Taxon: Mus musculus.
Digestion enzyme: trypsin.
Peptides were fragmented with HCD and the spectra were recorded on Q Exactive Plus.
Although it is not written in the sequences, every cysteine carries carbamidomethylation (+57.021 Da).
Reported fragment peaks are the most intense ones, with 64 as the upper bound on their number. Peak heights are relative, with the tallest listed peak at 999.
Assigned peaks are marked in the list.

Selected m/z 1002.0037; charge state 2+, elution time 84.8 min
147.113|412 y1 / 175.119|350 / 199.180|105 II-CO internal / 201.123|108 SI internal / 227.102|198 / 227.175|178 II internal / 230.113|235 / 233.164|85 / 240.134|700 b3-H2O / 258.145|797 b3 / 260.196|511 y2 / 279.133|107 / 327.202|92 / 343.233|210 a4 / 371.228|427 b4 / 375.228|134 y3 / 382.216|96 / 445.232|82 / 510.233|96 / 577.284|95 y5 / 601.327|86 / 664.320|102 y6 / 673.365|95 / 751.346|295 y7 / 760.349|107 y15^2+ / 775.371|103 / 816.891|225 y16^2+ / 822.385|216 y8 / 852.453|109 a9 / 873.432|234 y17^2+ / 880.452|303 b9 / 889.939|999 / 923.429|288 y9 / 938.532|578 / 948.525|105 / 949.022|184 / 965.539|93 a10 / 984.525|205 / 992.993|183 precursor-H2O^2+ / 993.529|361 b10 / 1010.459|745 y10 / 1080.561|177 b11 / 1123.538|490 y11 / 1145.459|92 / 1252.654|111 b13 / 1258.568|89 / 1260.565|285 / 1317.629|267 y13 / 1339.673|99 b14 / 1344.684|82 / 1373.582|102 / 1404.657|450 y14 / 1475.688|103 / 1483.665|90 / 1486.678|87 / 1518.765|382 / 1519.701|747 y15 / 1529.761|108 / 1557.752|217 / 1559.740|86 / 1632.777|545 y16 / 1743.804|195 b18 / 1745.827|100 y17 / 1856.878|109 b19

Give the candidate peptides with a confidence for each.
GSIILDSGHLSTASSSDDLK (0.99)

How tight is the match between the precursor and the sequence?
Using the theoretical m/z of 1002.0000, one obtains an error of +3.7 ppm.

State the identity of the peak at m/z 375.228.
The ion observed at m/z 375.228 is y3. It represents the last 3 residues (DLK), charge 1+.

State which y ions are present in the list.
y1, y2, y3, y5, y6, y7, y8, y9, y10, y11, y13, y14, y15, y16 and y17.

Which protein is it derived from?
Unconventional myosin-XVIIIa (Myo18a, Q9JMH9), residues 88 to 107.